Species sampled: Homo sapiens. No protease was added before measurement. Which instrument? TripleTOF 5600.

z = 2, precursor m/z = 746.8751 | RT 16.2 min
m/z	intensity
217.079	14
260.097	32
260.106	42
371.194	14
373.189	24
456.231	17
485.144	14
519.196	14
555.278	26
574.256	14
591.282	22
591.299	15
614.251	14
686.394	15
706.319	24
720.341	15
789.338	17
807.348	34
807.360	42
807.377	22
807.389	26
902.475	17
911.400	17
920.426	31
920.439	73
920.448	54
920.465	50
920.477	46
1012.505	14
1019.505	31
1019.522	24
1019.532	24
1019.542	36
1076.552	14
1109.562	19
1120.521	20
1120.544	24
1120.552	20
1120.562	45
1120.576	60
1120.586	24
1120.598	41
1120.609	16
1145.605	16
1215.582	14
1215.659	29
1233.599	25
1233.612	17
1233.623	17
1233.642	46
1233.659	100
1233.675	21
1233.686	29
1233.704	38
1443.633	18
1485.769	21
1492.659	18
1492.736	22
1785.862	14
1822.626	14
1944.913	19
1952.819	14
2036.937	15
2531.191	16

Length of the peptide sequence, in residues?
The peptide has 14 residues.

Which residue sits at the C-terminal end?
Serine [S].

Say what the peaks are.
591.282: y6
706.319: y7 +D
807.360: y8 +T
920.439: y9 +L
1019.505: y10 +V
1120.562: y11 +T
1233.642: y12 +L
260.106: b2 +MQ
373.189: b3 +L
686.394: b6 +TVL
902.475: b8 +TD
1145.605: b10 +RS
574.256: y6-17
789.338: y8-18
1215.659: y12-18
456.231: b4-18
1492.736: precursor

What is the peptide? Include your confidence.
MQLTVLTDRSQGGS (0.99)

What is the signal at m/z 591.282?
m/z 591.282 is identified as y6, representing the last 6 residues (RSQGGS), charge 1+.

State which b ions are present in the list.
b2, b3, b6, b8 and b10.